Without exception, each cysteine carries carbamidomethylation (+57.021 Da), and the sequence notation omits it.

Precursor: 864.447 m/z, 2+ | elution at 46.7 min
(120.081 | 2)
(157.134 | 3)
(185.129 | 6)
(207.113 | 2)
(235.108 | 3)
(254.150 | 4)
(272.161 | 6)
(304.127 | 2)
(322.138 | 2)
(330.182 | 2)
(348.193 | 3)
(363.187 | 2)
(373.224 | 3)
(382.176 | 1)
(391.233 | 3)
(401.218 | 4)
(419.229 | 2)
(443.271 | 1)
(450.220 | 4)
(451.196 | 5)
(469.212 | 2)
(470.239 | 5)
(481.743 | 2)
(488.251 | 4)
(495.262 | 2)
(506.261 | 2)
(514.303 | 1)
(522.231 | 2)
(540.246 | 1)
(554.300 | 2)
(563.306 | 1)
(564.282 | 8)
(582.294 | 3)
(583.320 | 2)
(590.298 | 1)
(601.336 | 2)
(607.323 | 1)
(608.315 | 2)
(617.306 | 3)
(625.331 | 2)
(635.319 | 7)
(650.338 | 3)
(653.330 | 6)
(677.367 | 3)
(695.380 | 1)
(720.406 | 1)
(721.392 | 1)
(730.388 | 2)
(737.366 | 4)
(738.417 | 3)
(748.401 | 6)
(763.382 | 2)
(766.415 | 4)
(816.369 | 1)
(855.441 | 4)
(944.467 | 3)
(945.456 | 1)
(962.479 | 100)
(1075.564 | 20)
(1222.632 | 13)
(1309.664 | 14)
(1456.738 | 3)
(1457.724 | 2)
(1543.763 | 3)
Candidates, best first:
  LASFSFLPQSSLSSEK, very high
Modified residues: none | Molecular formula: C78H122N18O26 | Calculated mass: 1726.8778 Da | Bonds covered: 11 of 15 | Residues the ladder does not order: L1-A2, P8-Q9, S14-K16
Ions assigned: 120.081 (Imm-F), 157.134 (a2+), 185.129 (b2+), 207.113 (internal-SF-CO), 235.108 (internal-SF), 254.150 (b3-H2O+), 272.161 (b3+), 304.127 (internal-SFS-H2O), 322.138 (internal-SFS), 330.182 (internal-SFL-H2O), 348.193 (internal-SFL), 363.187 (y3+), 382.176 (internal-FSF), 391.233 (a4+), 401.218 (b4-H2O+), 419.229 (b4+), 450.220 (y4+), 469.212 (internal-SFSF), 481.743 (y9++), 488.251 (b5-H2O+), 495.262 (internal-FSFL), 506.261 (b5+), 563.306 (y5+), 625.331 (a6+), 635.319 (b6-H2O+), 650.338 (y6+), 653.330 (b6+), 737.366 (y7+), 738.417 (a7+), 748.401 (b7-H2O+), 763.382 (y14-H2O++), 766.415 (b7+), 855.441 (prec-H2O++), 944.467 (y9-H2O+), 945.456 (y9-NH3+), 962.479 (y9+), 1075.564 (y10+), 1222.632 (y11+), 1309.664 (y12+), 1456.738 (y13+), 1543.763 (y14+)

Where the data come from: Sample conditions: run type: standard. Peptide fragmentation: HCD. No biological sample was used; the peptides were synthesised.